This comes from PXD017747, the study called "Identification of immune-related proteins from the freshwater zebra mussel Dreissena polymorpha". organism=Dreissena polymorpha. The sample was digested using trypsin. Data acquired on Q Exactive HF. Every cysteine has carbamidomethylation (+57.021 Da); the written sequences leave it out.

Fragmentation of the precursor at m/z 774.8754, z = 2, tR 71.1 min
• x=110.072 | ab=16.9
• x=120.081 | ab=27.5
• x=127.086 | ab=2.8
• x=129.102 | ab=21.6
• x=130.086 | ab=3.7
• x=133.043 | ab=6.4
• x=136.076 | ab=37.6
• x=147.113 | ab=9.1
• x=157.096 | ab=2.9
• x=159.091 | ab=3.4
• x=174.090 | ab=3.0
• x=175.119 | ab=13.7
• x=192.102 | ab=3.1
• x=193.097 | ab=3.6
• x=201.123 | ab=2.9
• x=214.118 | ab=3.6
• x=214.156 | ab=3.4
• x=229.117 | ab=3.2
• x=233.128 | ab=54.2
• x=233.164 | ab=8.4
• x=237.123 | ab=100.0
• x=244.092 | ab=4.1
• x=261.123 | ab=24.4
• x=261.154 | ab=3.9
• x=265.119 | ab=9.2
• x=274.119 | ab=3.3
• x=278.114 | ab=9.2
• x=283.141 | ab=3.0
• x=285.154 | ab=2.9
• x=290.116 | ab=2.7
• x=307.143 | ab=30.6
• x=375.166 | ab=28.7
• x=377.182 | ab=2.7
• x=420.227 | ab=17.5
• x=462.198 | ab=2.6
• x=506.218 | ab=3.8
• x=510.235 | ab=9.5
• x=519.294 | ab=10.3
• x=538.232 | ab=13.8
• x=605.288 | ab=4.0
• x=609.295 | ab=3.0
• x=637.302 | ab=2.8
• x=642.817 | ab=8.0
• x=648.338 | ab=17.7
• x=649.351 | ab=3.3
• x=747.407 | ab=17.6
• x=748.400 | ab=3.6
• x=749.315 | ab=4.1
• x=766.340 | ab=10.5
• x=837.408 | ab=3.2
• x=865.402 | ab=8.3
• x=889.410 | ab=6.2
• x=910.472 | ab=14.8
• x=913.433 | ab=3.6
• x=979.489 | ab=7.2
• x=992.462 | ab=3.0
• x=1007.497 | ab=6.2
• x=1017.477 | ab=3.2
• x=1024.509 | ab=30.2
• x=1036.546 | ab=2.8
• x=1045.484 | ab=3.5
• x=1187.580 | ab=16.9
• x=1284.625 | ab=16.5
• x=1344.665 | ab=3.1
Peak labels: y1 +K at 147.113, y2 +C at 307.143, y3 +L at 420.227, y4 +V at 519.294, y5 +E at 648.338, y6 +V at 747.407, y7 +Y at 910.472, y8 +N at 1024.509, y9 +Y at 1187.580, y10 +P at 1284.625, y10++ at 642.817, b2 +TY at 265.119, y1-H2O at 129.102, y1-NH3 at 130.086, y2-NH3 at 290.116, y8-NH3 at 1007.497, a2 at 237.123, internal VE-CO at 201.123, internal VE at 229.117, internal YP-CO at 233.128, internal YP at 261.123, internal YN at 278.114, internal PYN at 375.166, internal NYV at 377.182, internal YPYN at 538.232, internal PYNYV at 637.302, internal PYNYVE at 766.340, imm(C(cam)) at 133.043, imm(Y) at 136.076
First choice: TYPYNYVEVLCK (very high, 99%)
Modified residues: only the fixed ones; Chemical formula: C72H105N15O21S; Calculated mass: 1547.7330 Da; Share of listed intensity explained: 74%; Backbone bonds with an ion: 10 of 11; Species: Dreissena polymorpha; Measured neutral mass: 1547.736 Da; Residues the ladder does not order: T1-Y2